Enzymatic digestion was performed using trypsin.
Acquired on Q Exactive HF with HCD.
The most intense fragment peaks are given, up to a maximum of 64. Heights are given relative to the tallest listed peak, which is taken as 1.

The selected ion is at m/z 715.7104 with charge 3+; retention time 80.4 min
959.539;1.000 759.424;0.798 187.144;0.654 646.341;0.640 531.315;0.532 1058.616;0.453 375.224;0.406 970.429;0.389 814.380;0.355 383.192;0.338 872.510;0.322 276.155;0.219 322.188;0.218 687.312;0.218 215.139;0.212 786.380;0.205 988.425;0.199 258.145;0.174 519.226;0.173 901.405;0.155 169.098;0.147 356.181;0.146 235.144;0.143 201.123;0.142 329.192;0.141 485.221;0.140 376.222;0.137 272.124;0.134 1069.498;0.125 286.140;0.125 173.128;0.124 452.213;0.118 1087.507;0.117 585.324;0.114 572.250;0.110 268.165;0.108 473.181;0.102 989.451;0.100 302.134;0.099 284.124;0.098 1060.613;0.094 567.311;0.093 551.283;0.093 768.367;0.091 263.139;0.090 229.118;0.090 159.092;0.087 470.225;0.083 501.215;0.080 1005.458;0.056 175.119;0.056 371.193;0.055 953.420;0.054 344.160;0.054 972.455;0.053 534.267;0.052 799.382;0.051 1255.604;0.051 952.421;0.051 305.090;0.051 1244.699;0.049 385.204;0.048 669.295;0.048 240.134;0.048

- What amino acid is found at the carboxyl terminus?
  Lysine, symbol K.

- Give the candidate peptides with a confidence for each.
  TLSGC[+57.0215]PAVDSVVSLLDGVVEK
Certainty: 99%

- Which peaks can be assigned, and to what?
  169.10 int(PA); 173.13 int(LS-CO); 187.14 a2; 201.12 int(LS); 215.14 b2; 229.12 int(LD); 258.15 y2-H2O; 268.17 int(PAV); 272.12 int(DGV); 276.16 y2; 284.12 int(VDS-H2O); 286.14 int(AVD); 302.13 int(VDS); 305.09 int(SGC[+57.0215]); 371.19 int(DGVV); 375.22 y3; 383.19 int(PAVD); 470.23 int(PAVDS); 501.22 b5-H2O; 519.23 b5; 531.32 y5; 646.34 y6; 669.30 b7-H2O; 687.31 b7; 759.42 y7; 768.37 b8-H2O; 786.38 b8; 872.51 y8; 901.41 b9; 959.54 y9; 970.43 b10-H2O; 1058.62 y10; 1069.50 b11-H2O; 1087.51 b11; 1244.70 y12; 1255.60 b13-H2O

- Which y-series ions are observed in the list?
  y2, y3, y5, y6, y7, y8, y9, y10 and y12.

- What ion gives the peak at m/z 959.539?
  m/z: 959.539 | Ion: y9 | Description: the last 9 residues (SLLDGVVEK), charge 1+

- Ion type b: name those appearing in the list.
  b2, b5, b7, b8, b9 and b11.

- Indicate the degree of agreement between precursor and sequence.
  Calc. m/z 715.7084, error +2.7 ppm.